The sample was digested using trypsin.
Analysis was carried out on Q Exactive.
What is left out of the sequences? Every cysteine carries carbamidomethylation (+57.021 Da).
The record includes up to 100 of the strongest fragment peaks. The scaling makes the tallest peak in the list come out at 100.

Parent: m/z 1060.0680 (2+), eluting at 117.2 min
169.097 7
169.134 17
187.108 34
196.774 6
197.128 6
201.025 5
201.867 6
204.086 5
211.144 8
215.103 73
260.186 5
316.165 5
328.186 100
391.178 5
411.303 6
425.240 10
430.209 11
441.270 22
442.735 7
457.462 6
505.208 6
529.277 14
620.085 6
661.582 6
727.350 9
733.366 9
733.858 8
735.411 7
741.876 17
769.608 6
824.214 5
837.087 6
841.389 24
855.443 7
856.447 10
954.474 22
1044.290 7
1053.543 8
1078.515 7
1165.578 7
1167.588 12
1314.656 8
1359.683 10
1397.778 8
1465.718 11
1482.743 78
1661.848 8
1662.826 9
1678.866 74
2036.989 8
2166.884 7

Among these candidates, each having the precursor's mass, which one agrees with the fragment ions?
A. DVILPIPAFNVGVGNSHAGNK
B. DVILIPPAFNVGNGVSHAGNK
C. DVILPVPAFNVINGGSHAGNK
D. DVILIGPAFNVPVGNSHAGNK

The answer is C.

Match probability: 99%
Matched peaks:
y8: 727.350
y9: 841.389
y10: 954.474
y11: 1053.543
y12: 1167.588
y13: 1314.656
y15: 1482.743
y15(2+): 741.876
y17: 1678.866
b2: 215.103
b3: 328.186
b4: 441.270
y15-17: 1465.718
y15-17(2+): 733.366
y17-17: 1661.848
a2: 187.108
internal PA: 169.097
internal PV-28: 169.134
internal PV: 197.128
internal LP: 211.144
internal PAF: 316.165
internal PAFN: 430.209
internal PAFNV: 529.277